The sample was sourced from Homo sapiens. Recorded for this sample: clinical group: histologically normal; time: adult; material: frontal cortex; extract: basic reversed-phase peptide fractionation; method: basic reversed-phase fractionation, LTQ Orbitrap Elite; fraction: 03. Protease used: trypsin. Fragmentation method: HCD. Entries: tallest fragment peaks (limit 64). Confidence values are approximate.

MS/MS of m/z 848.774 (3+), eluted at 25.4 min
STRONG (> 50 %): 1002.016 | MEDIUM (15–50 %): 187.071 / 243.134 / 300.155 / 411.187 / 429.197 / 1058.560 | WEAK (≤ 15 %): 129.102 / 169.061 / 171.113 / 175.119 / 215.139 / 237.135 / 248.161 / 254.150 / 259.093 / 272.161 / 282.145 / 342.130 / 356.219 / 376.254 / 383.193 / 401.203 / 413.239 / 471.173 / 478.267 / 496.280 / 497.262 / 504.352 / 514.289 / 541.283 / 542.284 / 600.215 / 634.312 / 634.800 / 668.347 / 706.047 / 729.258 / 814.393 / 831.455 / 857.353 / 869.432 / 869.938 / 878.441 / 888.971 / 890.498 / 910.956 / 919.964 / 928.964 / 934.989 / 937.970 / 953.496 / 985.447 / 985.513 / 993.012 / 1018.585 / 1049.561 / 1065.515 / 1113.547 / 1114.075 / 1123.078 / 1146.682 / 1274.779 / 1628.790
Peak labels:
129.102 → y1-18
169.061 → b2-18
171.113 → internal GL
187.071 → b2
215.139 → internal LE-28
243.134 → internal LE
248.161 → y2
259.093 → internal EE
272.161 → a3
282.145 → b3-18
300.155 → b3
342.130 → internal PED
356.219 → internal LEL
376.254 → y3
401.203 → a4
411.187 → b4-18
413.239 → internal GLEL
429.197 → b4
471.173 → internal PEDE
504.352 → y4
514.289 → a5
542.284 → b5
600.215 → internal PEDEE
729.258 → internal PEDEEE
831.455 → y13^2+
888.971 → y14^2+
890.498 → y7
953.496 → y15^2+
993.012 → y16-18^2+
1002.016 → y16^2+
1018.585 → y8
1049.561 → y17-18^2+
1058.560 → y17^2+
1114.075 → y18-18^2+
1123.078 → y18^2+
1146.682 → y9
1274.779 → y10
Top hit: EGLELPEDEEEKKKQEEKKTK (prob. 0.99)
Mods: none
Formula: C108H182N28O42
Monoisotopic mass: 2543.2966 Da
Backbone bonds with an ion: 14 of 20
Stretches of unproven order: E1-G2, Q15-E17, T20-K21